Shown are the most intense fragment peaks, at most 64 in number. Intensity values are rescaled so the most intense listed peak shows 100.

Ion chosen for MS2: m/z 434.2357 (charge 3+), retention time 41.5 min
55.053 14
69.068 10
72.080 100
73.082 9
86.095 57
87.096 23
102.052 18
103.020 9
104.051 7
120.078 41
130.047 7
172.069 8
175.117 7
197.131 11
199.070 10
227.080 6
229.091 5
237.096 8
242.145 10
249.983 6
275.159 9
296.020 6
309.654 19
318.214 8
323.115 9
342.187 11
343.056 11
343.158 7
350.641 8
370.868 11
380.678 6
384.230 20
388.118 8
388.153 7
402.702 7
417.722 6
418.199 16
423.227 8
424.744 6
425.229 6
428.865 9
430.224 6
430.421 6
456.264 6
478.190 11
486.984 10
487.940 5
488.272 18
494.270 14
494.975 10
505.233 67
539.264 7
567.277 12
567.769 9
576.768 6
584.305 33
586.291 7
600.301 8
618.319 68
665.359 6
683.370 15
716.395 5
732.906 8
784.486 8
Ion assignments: 175.117 is y(1); 418.199 is y(3); 505.233 is y(4); 618.319 is y(5); 242.145 is b(2); 584.305 is b(5); 683.370 is b(6); 600.301 is y(5)-H2O; 567.277 is b(5)-NH3; 665.359 is b(6)-H2O; 343.158 is internal VNE; 72.080 is Imm-V; 86.095 is Imm-L/I; 73.082 is Imm-V 13C
Best candidate: QLVNEVISENR
Confidence: 0.99
Modifications: none; Calculated mass: 1299.6783 Da; Precursor mass error: +5.4 ppm; Share of listed intensity explained: 46%; Cleavages seen: 6 of 10; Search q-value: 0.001; Protein: Far upstream element-binding protein 2 (L484_019523, W9R3G4); Residues: 293-303

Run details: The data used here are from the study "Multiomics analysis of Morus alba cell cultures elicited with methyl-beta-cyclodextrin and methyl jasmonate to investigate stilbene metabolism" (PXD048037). Species of origin: Morus alba. Lyophilized cells washed, phenol protein extraction, methanol/ammonium acetate precipitation, trypsin digestion, C18 cleanup; Agilent 1290 UHPLC with AdvanceBio Peptide mapping column, 3-40% ACN gradient, 6550 iFunnel Q-TOF, Auto MS/MS top 20, label-free. Experimental condition: material: suspension culture cells; extract: total protein, phenol extraction, tryptic digest. Digest: trypsin. MS/MS on 6550 iFunnel Q-TOF LC/MS, fragmentation by CID.